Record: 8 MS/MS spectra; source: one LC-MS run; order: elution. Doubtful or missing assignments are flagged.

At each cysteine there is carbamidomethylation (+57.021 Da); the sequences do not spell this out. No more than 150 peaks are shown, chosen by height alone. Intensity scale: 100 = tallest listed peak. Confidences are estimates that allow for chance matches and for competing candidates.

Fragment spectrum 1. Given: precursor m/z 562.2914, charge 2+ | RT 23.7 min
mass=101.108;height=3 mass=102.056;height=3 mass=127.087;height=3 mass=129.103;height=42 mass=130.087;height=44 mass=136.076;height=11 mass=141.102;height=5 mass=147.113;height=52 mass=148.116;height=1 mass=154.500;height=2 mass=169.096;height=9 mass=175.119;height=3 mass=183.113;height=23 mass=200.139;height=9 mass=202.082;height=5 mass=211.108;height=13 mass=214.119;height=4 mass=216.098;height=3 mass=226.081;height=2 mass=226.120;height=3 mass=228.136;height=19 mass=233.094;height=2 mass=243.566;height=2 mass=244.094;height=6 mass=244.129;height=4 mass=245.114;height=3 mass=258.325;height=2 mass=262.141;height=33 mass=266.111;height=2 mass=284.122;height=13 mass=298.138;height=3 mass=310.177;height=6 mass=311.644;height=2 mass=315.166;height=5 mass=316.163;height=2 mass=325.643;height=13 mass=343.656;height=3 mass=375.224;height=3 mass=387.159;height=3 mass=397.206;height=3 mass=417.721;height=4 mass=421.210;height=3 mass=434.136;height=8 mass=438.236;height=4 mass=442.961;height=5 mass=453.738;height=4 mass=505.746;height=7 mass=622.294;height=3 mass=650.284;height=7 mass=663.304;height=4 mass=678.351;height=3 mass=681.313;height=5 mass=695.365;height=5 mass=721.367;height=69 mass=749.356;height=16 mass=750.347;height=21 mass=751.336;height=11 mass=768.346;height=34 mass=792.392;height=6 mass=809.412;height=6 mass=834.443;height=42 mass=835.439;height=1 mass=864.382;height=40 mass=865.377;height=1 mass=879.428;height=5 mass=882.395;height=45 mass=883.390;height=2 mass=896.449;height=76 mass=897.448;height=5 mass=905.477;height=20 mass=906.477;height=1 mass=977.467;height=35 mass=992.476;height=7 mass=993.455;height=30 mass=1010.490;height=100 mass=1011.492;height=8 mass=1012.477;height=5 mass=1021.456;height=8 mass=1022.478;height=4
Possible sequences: no peptide assigned

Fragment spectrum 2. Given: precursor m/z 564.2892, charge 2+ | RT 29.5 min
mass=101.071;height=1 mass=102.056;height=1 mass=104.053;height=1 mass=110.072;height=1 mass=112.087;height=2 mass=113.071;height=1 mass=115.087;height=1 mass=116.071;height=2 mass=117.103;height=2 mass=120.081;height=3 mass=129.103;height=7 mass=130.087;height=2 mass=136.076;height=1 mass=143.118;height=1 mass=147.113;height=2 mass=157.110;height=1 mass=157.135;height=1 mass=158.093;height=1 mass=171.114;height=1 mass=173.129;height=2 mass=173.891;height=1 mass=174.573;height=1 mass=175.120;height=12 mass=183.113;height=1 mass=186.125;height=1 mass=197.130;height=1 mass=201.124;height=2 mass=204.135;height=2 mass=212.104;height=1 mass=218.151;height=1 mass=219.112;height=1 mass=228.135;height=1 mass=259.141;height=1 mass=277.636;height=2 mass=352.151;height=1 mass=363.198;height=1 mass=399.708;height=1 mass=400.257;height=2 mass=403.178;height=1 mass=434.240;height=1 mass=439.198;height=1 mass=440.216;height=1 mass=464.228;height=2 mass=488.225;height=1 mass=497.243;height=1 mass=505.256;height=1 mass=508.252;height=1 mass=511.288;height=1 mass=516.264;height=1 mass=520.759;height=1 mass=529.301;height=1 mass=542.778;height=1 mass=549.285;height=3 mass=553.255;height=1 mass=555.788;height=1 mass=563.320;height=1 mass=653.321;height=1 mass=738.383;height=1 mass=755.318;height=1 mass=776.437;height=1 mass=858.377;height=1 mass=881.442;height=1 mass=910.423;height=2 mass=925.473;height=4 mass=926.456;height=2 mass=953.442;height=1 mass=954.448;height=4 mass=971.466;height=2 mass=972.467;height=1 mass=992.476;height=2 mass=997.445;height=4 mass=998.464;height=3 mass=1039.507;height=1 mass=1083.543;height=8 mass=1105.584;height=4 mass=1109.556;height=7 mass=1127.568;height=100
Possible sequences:
- ISEQTLASTR and a sodium ion in place of a proton (+21.982 Da), position not fixed by the fragments (prob. 30%)
Peak assignments: y_1 = 175.120; y_3 = 363.198; y_4 = 434.240; y_7 = 776.437; y_8^2 = 464.228; b_2 = 201.124; b_3 = 352.151; b_9 = 953.442; y_1-H2O = 157.110; y_1-NH3 = 158.093; y_2-NH3 = 259.141; y_5-H2O = 529.301; y_8-NH3 = 910.423; y_9-NH3 = 997.445; b_2-H2O = 183.113; a_2 = 173.129; precursor = 1127.568; imm Q = 101.071; imm R-NH3 = 112.087

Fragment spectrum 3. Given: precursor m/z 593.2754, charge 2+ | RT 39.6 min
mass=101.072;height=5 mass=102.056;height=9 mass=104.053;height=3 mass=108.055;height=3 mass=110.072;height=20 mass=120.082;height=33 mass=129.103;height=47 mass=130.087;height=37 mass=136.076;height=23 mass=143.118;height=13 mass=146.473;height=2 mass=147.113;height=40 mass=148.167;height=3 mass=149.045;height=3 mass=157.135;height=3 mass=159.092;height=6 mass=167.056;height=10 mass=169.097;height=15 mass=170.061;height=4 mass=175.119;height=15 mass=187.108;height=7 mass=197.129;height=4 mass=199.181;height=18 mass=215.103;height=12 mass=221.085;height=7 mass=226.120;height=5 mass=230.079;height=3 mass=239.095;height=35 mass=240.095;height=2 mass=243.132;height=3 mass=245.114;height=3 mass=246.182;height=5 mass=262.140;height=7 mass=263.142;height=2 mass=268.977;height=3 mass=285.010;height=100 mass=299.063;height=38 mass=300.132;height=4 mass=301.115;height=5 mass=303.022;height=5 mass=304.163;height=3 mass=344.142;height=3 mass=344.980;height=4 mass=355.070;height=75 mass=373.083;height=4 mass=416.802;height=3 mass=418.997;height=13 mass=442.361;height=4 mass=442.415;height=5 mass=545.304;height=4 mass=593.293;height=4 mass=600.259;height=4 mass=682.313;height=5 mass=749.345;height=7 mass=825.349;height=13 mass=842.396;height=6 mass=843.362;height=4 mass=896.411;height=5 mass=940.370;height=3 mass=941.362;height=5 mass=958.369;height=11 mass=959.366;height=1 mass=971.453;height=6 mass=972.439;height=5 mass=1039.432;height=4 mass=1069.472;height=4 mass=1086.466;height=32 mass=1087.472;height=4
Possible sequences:
- VDENSPLFDK and a sodium ion in place of a proton (+21.982 Da), position not fixed by the fragments (prob. 30%)
Peak assignments: y_1 = 147.113; y_7 = 842.396; y_8 = 971.453; y_9 = 1086.466; b_2 = 215.103; b_3 = 344.142; b_9 = 1039.432; y_1-H2O = 129.103; y_1-NH3 = 130.087; a_2 = 187.108; imm E = 102.056; imm F = 120.082; y_9 isotope = 1087.472

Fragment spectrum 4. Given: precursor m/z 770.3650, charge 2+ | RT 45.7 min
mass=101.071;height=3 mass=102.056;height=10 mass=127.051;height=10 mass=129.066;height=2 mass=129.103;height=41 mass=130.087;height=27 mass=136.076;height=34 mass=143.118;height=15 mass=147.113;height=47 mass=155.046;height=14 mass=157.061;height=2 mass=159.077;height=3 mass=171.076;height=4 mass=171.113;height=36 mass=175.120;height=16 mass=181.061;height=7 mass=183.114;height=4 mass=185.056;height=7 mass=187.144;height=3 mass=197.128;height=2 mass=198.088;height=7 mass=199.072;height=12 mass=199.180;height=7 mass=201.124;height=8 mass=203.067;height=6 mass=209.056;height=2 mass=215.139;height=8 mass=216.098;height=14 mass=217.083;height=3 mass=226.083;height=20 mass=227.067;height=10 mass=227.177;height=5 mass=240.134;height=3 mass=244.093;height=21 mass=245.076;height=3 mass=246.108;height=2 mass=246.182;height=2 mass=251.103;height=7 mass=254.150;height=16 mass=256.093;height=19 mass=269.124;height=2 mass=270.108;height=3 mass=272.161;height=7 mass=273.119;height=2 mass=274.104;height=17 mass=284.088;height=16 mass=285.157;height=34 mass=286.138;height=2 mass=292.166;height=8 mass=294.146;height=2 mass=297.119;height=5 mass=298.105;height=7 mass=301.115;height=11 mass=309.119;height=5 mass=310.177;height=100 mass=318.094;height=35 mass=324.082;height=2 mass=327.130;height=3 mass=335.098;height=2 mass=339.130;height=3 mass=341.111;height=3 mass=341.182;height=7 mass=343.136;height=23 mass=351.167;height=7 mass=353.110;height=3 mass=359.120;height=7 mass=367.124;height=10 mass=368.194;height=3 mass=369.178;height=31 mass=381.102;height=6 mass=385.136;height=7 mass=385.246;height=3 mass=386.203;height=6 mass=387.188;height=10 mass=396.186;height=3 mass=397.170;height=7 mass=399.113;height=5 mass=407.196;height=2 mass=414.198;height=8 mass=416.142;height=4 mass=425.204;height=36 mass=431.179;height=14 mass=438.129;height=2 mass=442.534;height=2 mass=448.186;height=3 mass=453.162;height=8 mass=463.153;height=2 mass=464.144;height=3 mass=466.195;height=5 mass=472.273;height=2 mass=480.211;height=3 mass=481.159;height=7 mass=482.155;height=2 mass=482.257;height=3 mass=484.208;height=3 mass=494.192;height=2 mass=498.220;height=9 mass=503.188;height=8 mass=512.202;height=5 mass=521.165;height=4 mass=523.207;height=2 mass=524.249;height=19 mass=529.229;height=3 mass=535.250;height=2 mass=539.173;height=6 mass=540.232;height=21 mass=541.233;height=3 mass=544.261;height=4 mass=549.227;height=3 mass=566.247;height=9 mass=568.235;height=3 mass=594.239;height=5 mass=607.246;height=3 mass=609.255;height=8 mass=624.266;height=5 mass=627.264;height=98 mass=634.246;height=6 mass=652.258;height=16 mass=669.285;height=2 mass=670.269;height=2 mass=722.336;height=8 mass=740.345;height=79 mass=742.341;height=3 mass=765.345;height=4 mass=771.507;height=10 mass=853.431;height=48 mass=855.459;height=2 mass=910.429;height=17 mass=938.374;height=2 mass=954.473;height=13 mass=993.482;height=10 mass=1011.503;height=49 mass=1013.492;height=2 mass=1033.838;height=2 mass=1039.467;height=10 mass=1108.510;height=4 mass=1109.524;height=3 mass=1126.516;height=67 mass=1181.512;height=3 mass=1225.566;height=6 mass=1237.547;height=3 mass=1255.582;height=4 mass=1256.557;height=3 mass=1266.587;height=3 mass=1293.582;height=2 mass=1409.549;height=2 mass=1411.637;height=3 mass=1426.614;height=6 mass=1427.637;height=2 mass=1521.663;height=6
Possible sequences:
- LGNEN[Deamidated]GTLLSDDYK (prob. 99%)
Modifications: deamidation on N5
Peak assignments: y_1 = 147.113; y_2 = 310.177; y_3 = 425.204; y_4 = 540.232; y_5 = 627.264; y_6 = 740.345; y_7 = 853.431; y_8 = 954.473; y_9 = 1011.503; y_10 = 1126.516; y_11 = 1255.582; b_2 = 171.113; b_3 = 285.157; b_4 = 414.198; b_5 = 529.229; y_1-H2O = 129.103; y_1-NH3 = 130.087; y_2-H2O = 292.166; y_3-H2O = 407.196; y_4-NH3 = 523.207; y_5-H2O = 609.255; y_6-H2O = 722.336; y_9-H2O = 993.482; y_10-H2O = 1108.510; y_11-H2O = 1237.547; b_4-H2O = 396.186; b_4-NH3 = 397.170; b_5-NH3 = 512.202; b_6-H2O = 568.235; b_7-H2O = 669.285; b_7-NH3 = 670.269; a_2 = 143.118; a_4 = 386.203; internal-GT = 159.077; internal-LS-H2O = 183.114; internal-SD-H2O = 185.056; internal-TL-CO = 187.144; internal-TL-H2O = 197.128; internal-LL-CO = 199.180; internal-LS = 201.124; internal-SD = 203.067; internal-TL = 215.139; internal-NE-CO = 216.098; internal-EN[Deamidated]-CO = 217.083; internal-NE-H2O = 226.083; internal-EN[Deamidated]-H2O = 227.067; internal-LL = 227.177; internal-NE = 244.093; internal-EN[Deamidated] = 245.076; internal-GTL-H2O = 254.150; internal-N[Deamidated]GT-H2O = 256.093; internal-GTL = 272.161; internal-N[Deamidated]GT = 274.104; internal-GNE = 301.115; internal-SDD = 318.094; internal-NEN[Deamidated]-H2O = 341.111; internal-NEN[Deamidated] = 359.120; internal-GTLL = 385.246; internal-N[Deamidated]GTL = 387.188; internal-GNEN[Deamidated] = 416.142; internal-LSDD = 431.179; internal-SDDY = 481.159; imm E = 102.056; imm Y = 136.076; y_4 isotope = 541.233

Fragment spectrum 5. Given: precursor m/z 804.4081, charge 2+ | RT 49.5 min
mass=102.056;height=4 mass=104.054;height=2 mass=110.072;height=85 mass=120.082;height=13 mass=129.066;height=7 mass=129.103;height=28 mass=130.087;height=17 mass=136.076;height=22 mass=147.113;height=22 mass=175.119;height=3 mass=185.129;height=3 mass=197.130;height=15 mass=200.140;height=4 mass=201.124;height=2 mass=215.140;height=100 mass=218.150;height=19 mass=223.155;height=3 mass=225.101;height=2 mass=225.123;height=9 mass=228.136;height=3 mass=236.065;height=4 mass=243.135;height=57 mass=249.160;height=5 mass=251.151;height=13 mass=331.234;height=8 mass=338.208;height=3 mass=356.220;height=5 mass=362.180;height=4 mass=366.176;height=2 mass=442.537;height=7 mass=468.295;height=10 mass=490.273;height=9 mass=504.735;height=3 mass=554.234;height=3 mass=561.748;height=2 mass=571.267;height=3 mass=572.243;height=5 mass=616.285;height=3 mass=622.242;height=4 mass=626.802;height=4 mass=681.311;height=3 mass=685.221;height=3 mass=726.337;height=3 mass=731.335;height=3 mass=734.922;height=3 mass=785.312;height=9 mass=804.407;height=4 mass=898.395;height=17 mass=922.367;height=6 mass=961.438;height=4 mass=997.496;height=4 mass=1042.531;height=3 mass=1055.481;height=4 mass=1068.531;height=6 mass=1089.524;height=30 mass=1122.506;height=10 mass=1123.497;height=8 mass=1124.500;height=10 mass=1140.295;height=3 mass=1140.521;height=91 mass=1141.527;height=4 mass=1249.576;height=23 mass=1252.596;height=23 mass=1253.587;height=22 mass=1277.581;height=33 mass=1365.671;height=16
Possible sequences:
- EIIYGENALDHLAK with a sodium ion in place of a proton (+21.982 Da); the site is not settled (prob. 90%)
Peak assignments: y_1 = 147.113; y_2 = 218.150; y_3 = 331.234; y_4 = 468.295; y_10 = 1089.524; y_11 = 1252.596; y_11^2 = 626.802; y_12 = 1365.671; b_2 = 243.135; b_3 = 356.220; b_10 = 1140.521; b_11 = 1277.581; y_1-H2O = 129.103; y_1-NH3 = 130.087; y_2-H2O = 200.140; y_2-NH3 = 201.124; b_2-H2O = 225.123; b_3-H2O = 338.208; b_10-H2O = 1122.506; a_1 = 102.056; a_2 = 215.140; precursor^2 = 804.407; internal-AL = 185.129; internal-HL-CO = 223.155; internal-HL = 251.151; internal-LDH = 366.176; imm H = 110.072; imm Y = 136.076; b_10 isotope = 1141.527

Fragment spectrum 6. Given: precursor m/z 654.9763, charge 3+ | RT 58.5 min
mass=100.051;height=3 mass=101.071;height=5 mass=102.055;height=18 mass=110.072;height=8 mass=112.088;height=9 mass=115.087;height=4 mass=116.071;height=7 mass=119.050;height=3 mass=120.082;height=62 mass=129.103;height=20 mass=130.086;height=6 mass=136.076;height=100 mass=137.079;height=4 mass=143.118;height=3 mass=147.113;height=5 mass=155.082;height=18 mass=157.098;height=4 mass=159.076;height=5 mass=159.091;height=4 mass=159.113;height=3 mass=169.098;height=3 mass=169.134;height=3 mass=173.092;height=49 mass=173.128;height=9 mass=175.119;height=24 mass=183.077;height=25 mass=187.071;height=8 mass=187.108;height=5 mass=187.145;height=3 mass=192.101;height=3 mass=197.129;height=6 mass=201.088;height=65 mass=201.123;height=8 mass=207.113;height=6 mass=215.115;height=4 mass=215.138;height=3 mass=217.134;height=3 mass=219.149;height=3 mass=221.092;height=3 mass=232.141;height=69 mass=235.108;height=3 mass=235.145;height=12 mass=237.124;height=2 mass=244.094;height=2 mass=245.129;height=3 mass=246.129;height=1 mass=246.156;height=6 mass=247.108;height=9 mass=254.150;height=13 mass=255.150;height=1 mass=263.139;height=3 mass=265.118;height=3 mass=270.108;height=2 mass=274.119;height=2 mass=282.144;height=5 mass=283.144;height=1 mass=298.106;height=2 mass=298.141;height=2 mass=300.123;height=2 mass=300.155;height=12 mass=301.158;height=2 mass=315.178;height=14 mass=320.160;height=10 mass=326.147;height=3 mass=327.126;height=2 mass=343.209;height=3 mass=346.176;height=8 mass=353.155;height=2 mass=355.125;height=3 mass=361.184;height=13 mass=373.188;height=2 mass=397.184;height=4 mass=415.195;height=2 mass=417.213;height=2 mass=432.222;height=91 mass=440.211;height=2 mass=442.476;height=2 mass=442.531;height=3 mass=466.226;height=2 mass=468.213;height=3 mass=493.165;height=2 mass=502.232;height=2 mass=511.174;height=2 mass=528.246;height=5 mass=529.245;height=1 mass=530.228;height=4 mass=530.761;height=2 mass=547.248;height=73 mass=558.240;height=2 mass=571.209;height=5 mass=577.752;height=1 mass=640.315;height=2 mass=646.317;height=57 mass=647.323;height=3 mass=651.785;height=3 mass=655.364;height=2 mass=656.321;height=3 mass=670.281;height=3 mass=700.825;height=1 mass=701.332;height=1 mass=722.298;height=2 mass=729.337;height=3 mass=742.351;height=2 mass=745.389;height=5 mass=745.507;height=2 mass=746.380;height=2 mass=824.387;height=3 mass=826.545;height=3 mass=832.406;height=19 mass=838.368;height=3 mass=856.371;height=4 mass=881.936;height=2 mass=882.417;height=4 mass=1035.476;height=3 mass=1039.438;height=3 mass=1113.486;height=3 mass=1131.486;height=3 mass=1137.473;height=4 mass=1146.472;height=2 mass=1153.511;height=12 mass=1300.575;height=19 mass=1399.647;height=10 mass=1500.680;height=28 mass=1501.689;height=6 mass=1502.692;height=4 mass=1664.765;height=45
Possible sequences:
- EAVYTVFPSDSVVDAEGR plus a sodium ion in place of a proton (+21.982 Da), site not determined (prob. 90%)
Peak assignments: y_1 = 175.119; y_2 = 232.141; y_3 = 361.184; y_4 = 432.222; y_5 = 547.248; y_6 = 646.317; y_7 = 745.389; y_8 = 832.406; y_11 = 1153.511; y_12 = 1300.575; y_13 = 1399.647; y_14 = 1500.680; b_2 = 201.088; b_3 = 300.155; b_10 = 1131.486; y_2-NH3 = 215.115; y_4-NH3 = 415.195; y_5-NH3 = 530.228; y_5-H2O^2 = 265.118; y_10-NH3 = 1039.438; b_2-H2O = 183.077; b_3-H2O = 282.144; b_10-H2O = 1113.486; a_1 = 102.055; a_2 = 173.092; internal-DA-CO = 159.076; internal-SV-CO = 159.113; internal-SV-H2O = 169.098; internal-TV-CO = 173.128; internal-DA = 187.071; internal-SV = 187.108; internal-TV = 201.123; internal-FP-CO = 217.134; internal-VY-CO = 235.145; internal-FP = 245.129; internal-VY = 263.139; imm R-NH3 = 112.088; imm F = 120.082; imm Y = 136.076; imm Y isotope = 137.079; b_3-H2O isotope = 283.144; b_3 isotope = 301.158; y_6 isotope = 647.323; y_14 isotope = 1501.689; y_14 2nd isotope = 1502.692

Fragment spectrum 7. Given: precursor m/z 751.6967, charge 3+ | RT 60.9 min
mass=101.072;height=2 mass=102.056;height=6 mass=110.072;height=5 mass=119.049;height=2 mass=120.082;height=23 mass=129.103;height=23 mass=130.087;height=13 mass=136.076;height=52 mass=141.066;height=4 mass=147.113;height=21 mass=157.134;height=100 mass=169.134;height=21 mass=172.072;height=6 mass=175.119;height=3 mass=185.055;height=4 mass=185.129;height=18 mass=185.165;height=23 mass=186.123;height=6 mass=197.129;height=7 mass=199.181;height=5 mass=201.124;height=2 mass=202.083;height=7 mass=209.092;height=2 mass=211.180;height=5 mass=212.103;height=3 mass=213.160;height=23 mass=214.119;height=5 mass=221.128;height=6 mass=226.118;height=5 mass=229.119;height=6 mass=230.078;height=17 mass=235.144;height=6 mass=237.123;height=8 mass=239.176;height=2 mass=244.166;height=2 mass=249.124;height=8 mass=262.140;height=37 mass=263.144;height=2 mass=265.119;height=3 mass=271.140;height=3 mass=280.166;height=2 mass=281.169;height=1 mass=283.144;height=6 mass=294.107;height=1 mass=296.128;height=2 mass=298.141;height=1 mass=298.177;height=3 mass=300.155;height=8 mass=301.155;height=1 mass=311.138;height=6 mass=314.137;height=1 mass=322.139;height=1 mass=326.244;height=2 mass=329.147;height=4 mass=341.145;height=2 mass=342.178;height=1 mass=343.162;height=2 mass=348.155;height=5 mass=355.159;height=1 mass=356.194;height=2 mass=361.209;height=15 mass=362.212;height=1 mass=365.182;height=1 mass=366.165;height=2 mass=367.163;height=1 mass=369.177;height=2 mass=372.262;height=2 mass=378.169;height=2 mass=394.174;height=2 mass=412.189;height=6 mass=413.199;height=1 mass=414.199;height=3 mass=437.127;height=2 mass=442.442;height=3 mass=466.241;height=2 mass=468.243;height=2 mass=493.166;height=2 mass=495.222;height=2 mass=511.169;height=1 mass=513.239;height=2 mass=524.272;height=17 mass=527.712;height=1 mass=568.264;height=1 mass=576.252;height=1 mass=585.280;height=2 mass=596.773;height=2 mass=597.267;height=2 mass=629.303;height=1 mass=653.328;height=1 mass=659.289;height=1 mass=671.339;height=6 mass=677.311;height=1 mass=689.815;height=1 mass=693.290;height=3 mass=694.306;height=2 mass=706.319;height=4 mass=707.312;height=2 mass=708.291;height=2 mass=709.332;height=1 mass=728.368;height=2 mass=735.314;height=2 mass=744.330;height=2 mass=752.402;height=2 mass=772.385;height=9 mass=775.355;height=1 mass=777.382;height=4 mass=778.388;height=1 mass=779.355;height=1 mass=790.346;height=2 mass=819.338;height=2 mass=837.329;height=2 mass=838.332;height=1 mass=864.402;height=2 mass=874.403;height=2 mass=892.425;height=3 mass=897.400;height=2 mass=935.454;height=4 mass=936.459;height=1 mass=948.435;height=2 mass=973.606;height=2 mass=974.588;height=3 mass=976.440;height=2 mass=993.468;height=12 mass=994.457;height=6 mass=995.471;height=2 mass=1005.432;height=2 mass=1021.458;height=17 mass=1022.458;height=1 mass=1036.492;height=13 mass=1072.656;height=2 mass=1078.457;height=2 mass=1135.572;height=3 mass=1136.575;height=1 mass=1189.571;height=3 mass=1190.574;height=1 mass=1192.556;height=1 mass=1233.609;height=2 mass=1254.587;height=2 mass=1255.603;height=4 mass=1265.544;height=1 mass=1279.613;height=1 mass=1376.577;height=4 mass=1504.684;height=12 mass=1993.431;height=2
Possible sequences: no reliable match

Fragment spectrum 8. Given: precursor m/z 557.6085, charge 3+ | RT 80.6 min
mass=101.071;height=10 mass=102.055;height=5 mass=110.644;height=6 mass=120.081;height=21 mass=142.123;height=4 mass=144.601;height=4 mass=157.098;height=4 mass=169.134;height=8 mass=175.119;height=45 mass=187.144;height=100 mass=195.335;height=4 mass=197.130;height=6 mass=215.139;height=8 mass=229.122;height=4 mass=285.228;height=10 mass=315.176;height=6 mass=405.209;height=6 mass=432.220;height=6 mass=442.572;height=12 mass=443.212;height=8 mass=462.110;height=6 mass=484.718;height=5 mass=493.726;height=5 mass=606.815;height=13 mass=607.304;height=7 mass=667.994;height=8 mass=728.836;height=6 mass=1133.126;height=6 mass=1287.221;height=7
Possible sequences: none found

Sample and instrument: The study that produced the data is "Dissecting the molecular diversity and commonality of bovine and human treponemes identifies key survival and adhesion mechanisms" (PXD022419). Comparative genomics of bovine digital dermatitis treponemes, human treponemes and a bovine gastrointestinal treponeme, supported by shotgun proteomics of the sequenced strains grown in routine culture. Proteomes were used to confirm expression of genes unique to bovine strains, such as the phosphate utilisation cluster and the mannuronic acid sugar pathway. Cell pellets lysed in SDS/DTT with heating and sonication, FASP digestion with trypsin, desalted; nanoLC on a 50 cm C18 column with a 90 min gradient; Q Exactive data-dependent top-10 HCD. Sample details: material: cell pellet. Enzyme used for proteolysis: trypsin. Note that the instrument was Q Exactive.